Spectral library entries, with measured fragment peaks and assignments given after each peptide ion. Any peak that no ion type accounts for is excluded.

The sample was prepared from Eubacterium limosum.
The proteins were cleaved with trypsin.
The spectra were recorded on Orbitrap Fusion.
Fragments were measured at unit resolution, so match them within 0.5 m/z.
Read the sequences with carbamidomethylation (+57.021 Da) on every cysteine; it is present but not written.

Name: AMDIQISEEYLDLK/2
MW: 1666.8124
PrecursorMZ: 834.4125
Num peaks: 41
318.17 11 b3
375.29 15 y3
403.31 14 a4
431.23 12 b4
488.38 15 y4
541.27 13 b5-18
559.36 11 b5
651.43 13 y5
672.39 48 b6
673.26 6 b6 13C
733.64 5 y12^2+
759.53 9 b7
780.43 9 y6
781.60 3 y6 13C
825.51 19 precursor-18^2+
909.43 14 y7
910.45 3 y7 13C
978.61 8 y8-18
996.54 100 y8
997.62 32 y8 13C
1017.49 10 b9
1109.59 46 y9
1110.64 15 y9 13C
1162.57 4 b10-18
1180.59 16 b10
1181.66 3 b10 13C
1219.61 5 y10-18
1220.70 6 y10-17
1221.74 3 y10-17 13C
1237.68 45 y10
1238.70 19 y10 13C
1275.66 3 b11-18
1276.66 3 b11-17
1293.74 16 b11
1294.61 8 b11 13C
1350.79 8 y11
1408.73 11 b12
1409.74 7 b12 13C
1465.77 7 y12
1521.84 11 b13
1522.77 8 b13 13C
Match confidence: secure, 99%